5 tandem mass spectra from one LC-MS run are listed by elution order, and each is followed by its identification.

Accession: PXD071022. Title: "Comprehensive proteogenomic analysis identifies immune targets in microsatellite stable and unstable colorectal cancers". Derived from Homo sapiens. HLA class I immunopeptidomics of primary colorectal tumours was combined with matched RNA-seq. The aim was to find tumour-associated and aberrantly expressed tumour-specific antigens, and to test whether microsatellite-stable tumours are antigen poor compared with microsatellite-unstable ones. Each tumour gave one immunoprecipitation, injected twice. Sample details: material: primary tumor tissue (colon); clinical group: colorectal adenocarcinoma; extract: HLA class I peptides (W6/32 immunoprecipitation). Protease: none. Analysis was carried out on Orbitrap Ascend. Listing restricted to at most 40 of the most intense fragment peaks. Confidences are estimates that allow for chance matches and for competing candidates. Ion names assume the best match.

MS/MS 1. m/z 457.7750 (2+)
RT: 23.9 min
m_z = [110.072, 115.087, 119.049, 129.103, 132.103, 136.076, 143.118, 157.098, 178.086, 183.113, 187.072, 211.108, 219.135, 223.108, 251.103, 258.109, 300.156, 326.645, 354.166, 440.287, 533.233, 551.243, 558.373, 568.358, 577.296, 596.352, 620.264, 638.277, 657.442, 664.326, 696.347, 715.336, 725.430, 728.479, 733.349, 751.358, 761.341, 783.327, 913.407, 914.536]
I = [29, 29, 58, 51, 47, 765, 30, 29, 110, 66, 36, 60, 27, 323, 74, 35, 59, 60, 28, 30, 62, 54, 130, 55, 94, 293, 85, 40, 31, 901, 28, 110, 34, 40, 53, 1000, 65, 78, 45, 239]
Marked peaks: {"y1 +L": 132.103, "y5": 558.373, "y6 +V": 657.442, "y7 +A": 728.479, "b2 +GE": 187.072, "b3 +A": 258.109}
Peptide: GEAVAARKL
Estimated probability: 0.90
Precursor error: +1.0 ppm

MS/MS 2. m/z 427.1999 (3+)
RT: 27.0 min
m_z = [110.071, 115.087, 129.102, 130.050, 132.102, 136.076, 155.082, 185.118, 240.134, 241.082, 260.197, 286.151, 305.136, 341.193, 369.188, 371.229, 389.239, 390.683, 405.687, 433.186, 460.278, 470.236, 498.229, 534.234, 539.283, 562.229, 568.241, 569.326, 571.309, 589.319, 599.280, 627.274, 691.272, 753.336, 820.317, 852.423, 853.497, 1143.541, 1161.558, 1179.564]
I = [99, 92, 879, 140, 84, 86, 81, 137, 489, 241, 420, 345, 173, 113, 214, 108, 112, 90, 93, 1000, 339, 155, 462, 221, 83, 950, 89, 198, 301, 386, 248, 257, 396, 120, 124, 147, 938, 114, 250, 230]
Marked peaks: {"y1 +L": 132.102, "y2 +K": 260.197, "y3 +E": 389.239, "y4 +A": 460.278, "y5 +E": 589.319, "b2 +RE": 286.151, "b3 +M[+15.9949]": 433.186, "b4 +E": 562.229, "b5 +E": 691.272, "b6 +E": 820.317, "y3-H2O": 371.229, "y5-H2O": 571.309, "b3-CH4SO": 369.188, "b4-CH4SO": 498.229, "b5-CH4SO": 627.274, "a4": 534.234}
Peptide: REM[+15.9949]EEEAEKL
Estimated probability: 0.99
Precursor error: +1.3 ppm

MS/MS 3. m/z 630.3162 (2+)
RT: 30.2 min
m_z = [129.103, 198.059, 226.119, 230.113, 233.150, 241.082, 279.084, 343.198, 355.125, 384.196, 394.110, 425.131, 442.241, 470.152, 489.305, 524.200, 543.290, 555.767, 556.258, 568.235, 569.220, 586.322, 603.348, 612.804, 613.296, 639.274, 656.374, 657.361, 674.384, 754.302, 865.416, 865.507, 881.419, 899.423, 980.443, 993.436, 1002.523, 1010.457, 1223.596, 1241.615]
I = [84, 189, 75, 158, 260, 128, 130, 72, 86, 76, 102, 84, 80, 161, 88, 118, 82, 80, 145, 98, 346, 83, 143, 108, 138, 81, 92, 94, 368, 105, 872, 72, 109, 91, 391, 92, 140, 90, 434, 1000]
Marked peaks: {"y2 +TL": 233.150, "y4 +KQ": 489.305, "y5 +N": 603.348, "y6 +A": 674.384, "y9 +DNV": 1002.523, "b8": 899.423, "y3-H2O": 343.198, "y5-NH3": 586.322, "y6-H2O": 656.374, "y6-NH3": 657.361, "b2-NH3": 241.082, "b3-H2O": 355.125, "b4-NH3": 470.152, "b5-H2O": 568.235, "b5-NH3": 569.220, "b6-H2O": 639.274, "b7-NH3": 754.302, "b8-H2O": 881.419, "b9-NH3": 1010.457, "b10-H2O++": 555.767, "b10-NH3++": 556.258, "a2": 230.113, "int(ANKQ)": 442.241}
Peptide: QEDNVANKQTL
Estimated probability: 0.99
Precursor error: +2.0 ppm

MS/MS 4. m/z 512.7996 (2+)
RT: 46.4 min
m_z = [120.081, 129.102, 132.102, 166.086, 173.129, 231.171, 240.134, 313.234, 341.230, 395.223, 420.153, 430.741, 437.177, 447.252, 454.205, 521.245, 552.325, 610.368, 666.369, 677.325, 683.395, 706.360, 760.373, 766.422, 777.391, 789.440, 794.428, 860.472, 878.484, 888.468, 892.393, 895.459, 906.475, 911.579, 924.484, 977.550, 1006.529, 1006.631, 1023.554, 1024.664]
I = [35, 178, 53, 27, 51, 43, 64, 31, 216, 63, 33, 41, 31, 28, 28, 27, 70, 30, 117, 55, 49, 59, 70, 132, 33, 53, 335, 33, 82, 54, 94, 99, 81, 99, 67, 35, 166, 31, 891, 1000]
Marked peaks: {"y1 +L": 132.102, "y2 +V": 231.171, "b3 +RAI": 341.230, "b5 +PN": 552.325, "b6 +N": 666.369, "b7 +Q": 794.428, "b8++ +V": 447.252, "a3": 313.234}
Peptide: RAIPNNQVL
Estimated probability: 0.99
Precursor error: +2.1 ppm

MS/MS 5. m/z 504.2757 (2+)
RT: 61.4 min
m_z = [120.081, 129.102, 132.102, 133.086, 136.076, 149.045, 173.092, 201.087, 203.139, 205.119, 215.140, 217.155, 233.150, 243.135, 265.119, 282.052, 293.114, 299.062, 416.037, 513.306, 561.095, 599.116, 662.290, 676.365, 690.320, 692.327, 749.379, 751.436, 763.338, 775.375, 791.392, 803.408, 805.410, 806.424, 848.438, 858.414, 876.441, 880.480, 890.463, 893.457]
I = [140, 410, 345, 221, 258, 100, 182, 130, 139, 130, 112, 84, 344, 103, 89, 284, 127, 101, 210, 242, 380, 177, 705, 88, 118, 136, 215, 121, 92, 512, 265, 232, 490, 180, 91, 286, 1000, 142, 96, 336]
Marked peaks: {"y1 +L": 132.102, "y2 +A": 203.139, "b5": 513.306, "b6 +Y": 676.365, "b7 +E": 805.410, "b8 +A": 876.441, "imm. Y": 136.076}
Peptide: KEVGVYEAL
Estimated probability: 0.99
Precursor error: +3.3 ppm